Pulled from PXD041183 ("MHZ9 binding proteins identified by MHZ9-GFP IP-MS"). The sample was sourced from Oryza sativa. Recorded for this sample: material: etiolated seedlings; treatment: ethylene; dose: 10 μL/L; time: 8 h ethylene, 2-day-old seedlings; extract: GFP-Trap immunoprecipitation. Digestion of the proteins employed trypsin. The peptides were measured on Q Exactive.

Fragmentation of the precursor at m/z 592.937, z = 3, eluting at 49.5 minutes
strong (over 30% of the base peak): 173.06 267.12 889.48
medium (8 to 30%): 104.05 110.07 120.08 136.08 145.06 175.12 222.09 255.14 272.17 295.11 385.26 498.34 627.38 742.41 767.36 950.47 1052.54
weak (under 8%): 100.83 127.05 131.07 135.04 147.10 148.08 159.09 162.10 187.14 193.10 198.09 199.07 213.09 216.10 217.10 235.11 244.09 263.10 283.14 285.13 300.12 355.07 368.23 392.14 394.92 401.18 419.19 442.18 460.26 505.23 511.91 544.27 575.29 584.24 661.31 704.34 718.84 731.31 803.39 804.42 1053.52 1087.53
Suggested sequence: DGAPDSFHFVEDWVR
How sure: 0.99
Mods: none; Elemental formula: C81H109N21O25; Matched intensity: 29%; Backbone bonds with an ion: 11 of 14; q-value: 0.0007; Measured neutral mass: 1775.789 Da
Peak labels:
ion	m/z
imm. H	110.07
imm. F	120.08
a2	145.06
imm. W	159.09
b2	173.06
y1	175.12
a3	216.10
b3	244.09
int PDS	300.12
int DWV	401.18
y3	460.26
y12(3+)	511.91
y8(2+)	544.27
y4	575.29
int PDSFH	584.24
y10(2+)	661.31
y5	704.34
y11(2+)	718.84
y12(2+)	767.36
y6	803.39
y7	950.47
y8	1087.53